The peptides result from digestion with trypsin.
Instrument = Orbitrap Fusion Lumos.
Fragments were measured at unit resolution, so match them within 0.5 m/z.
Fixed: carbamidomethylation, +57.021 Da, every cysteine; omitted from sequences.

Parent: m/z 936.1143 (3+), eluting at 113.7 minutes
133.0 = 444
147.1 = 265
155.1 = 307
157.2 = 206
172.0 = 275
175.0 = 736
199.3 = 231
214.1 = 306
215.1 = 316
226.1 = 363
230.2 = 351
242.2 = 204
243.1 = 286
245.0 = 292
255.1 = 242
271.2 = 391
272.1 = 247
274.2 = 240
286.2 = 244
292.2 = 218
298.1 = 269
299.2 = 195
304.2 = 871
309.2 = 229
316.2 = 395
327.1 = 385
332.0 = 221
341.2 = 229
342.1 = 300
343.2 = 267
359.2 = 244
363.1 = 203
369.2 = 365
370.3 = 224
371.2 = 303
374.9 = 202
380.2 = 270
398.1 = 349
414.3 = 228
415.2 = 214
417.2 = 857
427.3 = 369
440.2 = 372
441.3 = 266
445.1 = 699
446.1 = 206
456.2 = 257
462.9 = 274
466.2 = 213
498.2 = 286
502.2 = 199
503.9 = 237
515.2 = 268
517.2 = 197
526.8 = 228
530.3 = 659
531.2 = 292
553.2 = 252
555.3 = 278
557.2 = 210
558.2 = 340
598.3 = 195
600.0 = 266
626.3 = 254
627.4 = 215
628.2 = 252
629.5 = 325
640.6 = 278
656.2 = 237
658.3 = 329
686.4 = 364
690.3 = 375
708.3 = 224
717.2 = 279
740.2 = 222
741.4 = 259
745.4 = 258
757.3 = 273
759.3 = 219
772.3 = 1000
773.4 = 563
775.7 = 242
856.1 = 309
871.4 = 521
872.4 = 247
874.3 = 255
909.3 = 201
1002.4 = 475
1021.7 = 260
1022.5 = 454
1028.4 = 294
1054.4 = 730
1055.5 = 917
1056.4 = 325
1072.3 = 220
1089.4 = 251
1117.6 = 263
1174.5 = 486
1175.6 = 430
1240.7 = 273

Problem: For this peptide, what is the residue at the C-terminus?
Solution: The residue is arginine (R).

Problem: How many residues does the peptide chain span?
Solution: It has 26 residues.

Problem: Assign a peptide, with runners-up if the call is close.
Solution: LSDEIGSGVDVAICDTGDMVNQLIER [confident]

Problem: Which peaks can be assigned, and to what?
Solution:
175.0: y(1)
304.2: y(2)
417.2: y(3)
530.3: y(4)
658.3: y(5)
772.3: y(6)
871.4: y(7)
1002.4: y(8)
1117.6: y(9)
1174.5: y(10)
775.7: y(13)++
316.2: b(3)
445.1: b(4)
558.2: b(5)
759.3: b(8)
298.1: b(3)-H2O
1054.4: b(11)-H2O
757.3: b(15)-H2O++
446.1: b(4) M+1
531.2: y(4) M+1
773.4: y(6) M+1
872.4: y(7) M+1
1175.6: y(10) M+1